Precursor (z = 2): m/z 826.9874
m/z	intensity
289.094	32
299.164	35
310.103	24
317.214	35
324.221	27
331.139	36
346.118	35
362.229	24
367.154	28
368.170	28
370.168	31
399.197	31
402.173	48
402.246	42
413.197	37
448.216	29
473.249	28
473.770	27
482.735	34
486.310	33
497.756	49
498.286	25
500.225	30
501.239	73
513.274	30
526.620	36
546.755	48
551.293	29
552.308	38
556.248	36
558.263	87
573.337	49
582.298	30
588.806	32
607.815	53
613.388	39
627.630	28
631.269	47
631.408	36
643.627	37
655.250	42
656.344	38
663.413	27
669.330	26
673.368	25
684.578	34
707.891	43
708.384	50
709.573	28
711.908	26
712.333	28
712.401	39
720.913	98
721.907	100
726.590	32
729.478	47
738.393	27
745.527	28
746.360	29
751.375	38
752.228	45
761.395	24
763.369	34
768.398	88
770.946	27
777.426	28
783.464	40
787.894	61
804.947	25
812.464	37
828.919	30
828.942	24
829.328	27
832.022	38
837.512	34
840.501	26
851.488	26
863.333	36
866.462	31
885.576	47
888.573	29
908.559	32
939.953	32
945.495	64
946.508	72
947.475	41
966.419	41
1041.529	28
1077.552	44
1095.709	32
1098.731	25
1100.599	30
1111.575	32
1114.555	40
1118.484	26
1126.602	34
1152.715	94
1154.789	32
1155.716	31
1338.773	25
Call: LVC(+57.02)GAGPIGVVSLLVAK
Certainty: 0.50
Precursor neutral mass: 1651.960 Da
Annotated peaks: 317.21 -> y3 +VAK, 729.48 -> y7, 885.58 -> y9 +GV, 1095.71 -> y11 +PI, 1152.72 -> y12 +G, 720.91 -> y15^2+ +C(+57.02)GA, 501.24 -> b5, 558.26 -> b6 +G, 768.40 -> b8 +PI, 613.39 -> y6-NH3, 711.91 -> y15-H2O^2+, 712.40 -> y15-NH3^2+, 473.25 -> a5

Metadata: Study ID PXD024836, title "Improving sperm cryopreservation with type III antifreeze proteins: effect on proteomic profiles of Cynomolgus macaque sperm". Sample conditions: organism: Macaca fascicularis; material: sperm. Digest: trypsin. Source instrument: timsTOF Pro.